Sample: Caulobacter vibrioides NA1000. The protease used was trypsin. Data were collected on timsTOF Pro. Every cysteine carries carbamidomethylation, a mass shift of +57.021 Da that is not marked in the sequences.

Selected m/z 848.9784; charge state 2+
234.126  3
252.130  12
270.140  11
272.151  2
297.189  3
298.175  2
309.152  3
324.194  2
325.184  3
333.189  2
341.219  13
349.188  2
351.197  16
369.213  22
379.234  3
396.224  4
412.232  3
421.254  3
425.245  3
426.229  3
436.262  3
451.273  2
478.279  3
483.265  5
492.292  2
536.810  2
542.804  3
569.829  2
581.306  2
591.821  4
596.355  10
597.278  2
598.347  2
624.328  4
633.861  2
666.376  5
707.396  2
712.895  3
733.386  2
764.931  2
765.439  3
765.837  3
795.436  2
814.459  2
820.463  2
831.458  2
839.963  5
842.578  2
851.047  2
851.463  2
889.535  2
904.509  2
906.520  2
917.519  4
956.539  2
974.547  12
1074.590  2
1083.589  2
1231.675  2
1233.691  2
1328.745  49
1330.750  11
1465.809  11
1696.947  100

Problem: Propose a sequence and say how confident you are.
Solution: APTVPGTVAGLHLAHQK - near certain, 98%

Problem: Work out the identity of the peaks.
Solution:
- b3-H2O, 252.130
- b3, 270.140
- int(PTV), 298.175
- a4, 341.219
- b4-H2O, 351.197
- b4, 369.213
- y3, 412.232
- int(GLHL), 421.254
- y4, 483.265
- y5, 596.355
- b7, 624.328
- y15(2+), 764.931
- y15(2+) 13C, 765.439
- prec-H2O(2+), 839.963
- b10, 851.463
- y9, 974.547
- b12-H2O, 1083.589
- y12, 1231.675
- y13, 1328.745
- prec, 1696.947